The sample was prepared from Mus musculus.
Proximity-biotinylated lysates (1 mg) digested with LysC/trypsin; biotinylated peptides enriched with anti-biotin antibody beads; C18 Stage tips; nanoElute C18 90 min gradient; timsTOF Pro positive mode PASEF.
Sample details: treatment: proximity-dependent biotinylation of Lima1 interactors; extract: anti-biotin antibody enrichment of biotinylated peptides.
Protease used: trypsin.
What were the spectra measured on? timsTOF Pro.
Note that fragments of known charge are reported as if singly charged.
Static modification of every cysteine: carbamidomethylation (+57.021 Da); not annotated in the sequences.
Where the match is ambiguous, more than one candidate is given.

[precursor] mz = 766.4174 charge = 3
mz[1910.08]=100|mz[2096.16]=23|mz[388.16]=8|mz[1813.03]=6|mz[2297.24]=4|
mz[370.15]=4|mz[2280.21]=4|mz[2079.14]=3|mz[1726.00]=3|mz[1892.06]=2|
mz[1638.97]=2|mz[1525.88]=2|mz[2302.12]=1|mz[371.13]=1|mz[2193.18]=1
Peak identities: y13 (1525.88), y14 +L (1638.97), y15 +S (1726.00), y16 +S (1813.03), y17 +P (1910.08), y18 +W (2096.16), b3 +NSW (388.16), y17-H2O (1892.06), y18-NH3 (2079.14), b3-H2O (370.15), b3-NH3 (371.13), p (2297.24)
Leading candidate: NSWPSSLQELLRPTFPGVIR
Certainty: 90%
Not ruled out: none
Modifications: none; Precursor error: -1.1 ppm; Intensity explained: 96%; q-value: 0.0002; Source protein: UDP-glucose:glycoprotein glucosyltransferase 1 (Uggt1, Q6P5E4); Residues: 471-490; Species: Mus musculus; Precursor neutral mass: 2296.230 Da; Order not fixed by the main ion series: N1-S2, Q8-R20